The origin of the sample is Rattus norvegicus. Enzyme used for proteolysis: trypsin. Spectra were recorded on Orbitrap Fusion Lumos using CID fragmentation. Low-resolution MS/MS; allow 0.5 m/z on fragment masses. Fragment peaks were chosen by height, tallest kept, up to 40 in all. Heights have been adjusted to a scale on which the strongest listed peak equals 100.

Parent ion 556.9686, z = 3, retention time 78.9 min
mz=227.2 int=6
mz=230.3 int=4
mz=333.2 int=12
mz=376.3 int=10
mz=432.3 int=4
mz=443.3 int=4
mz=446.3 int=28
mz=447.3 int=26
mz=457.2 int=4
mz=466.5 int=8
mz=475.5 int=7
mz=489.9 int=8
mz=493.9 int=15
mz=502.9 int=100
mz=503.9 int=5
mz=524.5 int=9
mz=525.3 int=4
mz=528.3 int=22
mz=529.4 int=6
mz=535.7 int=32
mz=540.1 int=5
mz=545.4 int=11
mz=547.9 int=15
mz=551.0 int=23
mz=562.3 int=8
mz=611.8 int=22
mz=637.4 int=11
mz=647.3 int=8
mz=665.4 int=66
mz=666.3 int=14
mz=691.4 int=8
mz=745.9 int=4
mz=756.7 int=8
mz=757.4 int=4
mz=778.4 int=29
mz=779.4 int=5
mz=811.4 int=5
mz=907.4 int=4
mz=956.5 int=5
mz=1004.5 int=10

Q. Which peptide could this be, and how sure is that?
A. (tmt)-GGLAHPESEDAK(tmt)
Est. probability: 99%

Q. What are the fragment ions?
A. b5^2+ (333.2) | y1 (376.3) | b7^2+ (446.3) | y2 (447.3) | b3 (457.2) | b8^2+ (489.9) | y7-H2O^2+ (493.9) | y7^2+ (502.9) | b4 (528.3) | b4 iso1 (529.4) | b9-H2O^2+ or y3-NH3 (545.4) | precursor-H2O^3+ (551.0) | y3 (562.3) | b10^2+ (611.8) | a5 (637.4) | b5 (665.4) | b5 iso1 (666.3) | y4 (691.4) | y5 (778.4) | y5 iso1 (779.4) | y6 (907.4) | y7 (1004.5)

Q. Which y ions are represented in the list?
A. y1, y2, y3, y4, y5, y6 and y7.

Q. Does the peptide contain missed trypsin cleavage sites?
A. None.

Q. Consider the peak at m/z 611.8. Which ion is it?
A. m/z 611.8: b10^2+, the first 10 residues (GGLAHPESED), charge 2+.